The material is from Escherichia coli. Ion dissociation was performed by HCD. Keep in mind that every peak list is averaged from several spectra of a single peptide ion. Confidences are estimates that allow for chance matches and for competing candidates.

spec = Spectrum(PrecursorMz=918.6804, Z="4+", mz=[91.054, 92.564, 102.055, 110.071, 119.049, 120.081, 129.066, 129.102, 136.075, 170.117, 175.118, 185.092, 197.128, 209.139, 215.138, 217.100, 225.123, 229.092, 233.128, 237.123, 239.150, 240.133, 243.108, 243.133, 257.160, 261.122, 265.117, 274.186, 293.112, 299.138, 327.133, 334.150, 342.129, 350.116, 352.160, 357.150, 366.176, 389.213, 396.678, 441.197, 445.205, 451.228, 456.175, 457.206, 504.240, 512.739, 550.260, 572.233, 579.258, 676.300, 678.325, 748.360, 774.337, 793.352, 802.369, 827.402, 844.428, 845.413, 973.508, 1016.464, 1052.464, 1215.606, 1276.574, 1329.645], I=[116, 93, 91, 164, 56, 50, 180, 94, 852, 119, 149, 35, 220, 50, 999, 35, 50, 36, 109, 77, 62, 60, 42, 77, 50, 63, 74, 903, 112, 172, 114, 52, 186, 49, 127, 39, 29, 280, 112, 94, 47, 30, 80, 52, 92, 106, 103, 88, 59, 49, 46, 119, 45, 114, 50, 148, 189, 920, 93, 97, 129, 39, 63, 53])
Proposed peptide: EIPDEVHVDPYLCTYYYEINNQKPPFN[+0.9840]DVR
Probability: 90%
Elemental formula: C167H239N39O53S
Fragment assignments:
  102.055 a1
  110.071 Imm-H
  120.081 Imm-F
  136.075 Imm-Y
  175.118 y1
  215.138 a2
  217.100 internal-LC
  225.123 b2-18
  229.092 internal-NN
  233.128 internal-PY-28
  237.123 internal-TY-28
  243.108 internal-NQ
  243.133 b2
  257.160 y2-17
  261.122 internal-PY
  265.117 internal-TY
  274.186 y2
  293.112 internal-YE
  299.138 internal-YY-28
  327.133 internal-YY
  342.129 internal-PDE
  352.160 internal-HVD
  357.150 internal-NNQ
  366.176 internal-EVH
  389.213 y3
  441.197 internal-PDEV
  451.228 internal-VHVD
  456.175 internal-YYE
  457.206 internal-PPFN[+0.9840]
  504.240 y4
  572.233 internal-PPFN[+0.9840]D
  748.360 y6
  802.369 b7-18
  827.402 y7-18
  845.413 y7
  973.508 y8
  1016.464 b9-18
  1215.606 y10
  1276.574 b11-18
  1329.645 y11